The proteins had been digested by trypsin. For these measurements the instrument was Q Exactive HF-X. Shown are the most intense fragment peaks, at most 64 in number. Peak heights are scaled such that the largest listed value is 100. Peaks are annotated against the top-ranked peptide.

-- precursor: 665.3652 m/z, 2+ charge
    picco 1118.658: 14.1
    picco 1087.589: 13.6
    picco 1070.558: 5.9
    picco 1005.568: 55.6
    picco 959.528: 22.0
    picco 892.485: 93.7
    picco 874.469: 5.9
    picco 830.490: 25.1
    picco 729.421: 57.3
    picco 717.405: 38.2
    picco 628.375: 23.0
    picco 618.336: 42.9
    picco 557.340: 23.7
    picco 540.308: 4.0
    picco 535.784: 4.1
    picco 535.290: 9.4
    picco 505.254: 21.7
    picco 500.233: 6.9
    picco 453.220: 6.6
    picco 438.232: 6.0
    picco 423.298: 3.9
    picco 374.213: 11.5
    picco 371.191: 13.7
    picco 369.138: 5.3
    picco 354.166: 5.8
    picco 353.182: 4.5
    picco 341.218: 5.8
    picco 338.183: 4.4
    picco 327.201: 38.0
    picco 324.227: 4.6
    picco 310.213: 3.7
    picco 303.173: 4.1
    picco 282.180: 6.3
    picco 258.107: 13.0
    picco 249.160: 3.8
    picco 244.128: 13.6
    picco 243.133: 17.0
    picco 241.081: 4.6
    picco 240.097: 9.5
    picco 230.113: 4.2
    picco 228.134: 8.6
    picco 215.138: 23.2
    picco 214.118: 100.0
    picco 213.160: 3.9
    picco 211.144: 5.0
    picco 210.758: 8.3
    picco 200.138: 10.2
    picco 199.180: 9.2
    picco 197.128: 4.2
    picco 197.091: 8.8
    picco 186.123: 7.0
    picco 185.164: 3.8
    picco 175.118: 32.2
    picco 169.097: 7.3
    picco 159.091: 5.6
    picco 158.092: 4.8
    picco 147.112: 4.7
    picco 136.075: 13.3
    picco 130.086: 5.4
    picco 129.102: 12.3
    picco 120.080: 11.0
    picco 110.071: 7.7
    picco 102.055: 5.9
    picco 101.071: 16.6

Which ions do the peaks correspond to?
immonium Q 101.071, immonium E 102.055, y1-NH3 158.092, y1 175.118, a2 215.138, b2 243.133, y2 303.173, b3-H2O 353.182, b3-NH3 354.166, b3 371.191, y3 374.213, b4 500.233, y4 505.254, y9-H2O²⁺ 535.290, y9-NH3²⁺ 535.784, y5 618.336, y6 717.405, y7 830.490, y8 959.528, y9-NH3 1070.558, y9 1087.589

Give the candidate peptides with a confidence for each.
1. LEQELVLMAQR - near certain

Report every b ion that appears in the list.
b2, b3 and b4.